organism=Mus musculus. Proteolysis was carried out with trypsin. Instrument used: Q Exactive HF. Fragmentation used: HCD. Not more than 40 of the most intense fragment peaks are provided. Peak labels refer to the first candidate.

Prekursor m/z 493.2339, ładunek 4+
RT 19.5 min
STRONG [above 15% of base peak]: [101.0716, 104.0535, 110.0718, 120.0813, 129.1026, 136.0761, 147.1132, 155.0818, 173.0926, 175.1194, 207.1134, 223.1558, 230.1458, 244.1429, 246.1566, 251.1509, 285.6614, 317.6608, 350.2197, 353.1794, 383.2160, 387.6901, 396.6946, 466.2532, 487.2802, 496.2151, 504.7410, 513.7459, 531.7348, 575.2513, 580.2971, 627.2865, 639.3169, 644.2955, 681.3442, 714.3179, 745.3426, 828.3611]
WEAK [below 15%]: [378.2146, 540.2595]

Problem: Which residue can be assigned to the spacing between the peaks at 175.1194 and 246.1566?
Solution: A difference of 71.0372 is observed; it matches alanine (A), residue mass 71.0371.

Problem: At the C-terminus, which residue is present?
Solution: Residue: arginine (R).

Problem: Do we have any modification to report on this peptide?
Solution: Yes, record oxidation on M5 and oxidation on M14.

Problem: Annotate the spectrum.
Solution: 101.0716: imm. Q, 104.0535: imm. M, 110.0718: imm. H, 120.0813: imm. F, 175.1194: y1, 223.1558: a2, 244.1429: b4++, 246.1566: y2, 251.1509: b2, 317.6608: b5++, 350.2197: b3, 353.1794: b6++, 383.2160: y3, 387.6901: b7-H2O++, 396.6946: b7++, 466.2532: y4-CH4SO, 487.2802: b4, 504.7410: b9-H2O++, 513.7459: b9++, 540.2595: b10-H2O++, 580.2971: y5-CH4SO, 644.2955: y5, 681.3442: y6-CH4SO, 745.3426: y6

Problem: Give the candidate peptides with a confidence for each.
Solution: HLVHM(ox)ASFSAQTNM(ox)HAR
Conf.: very strong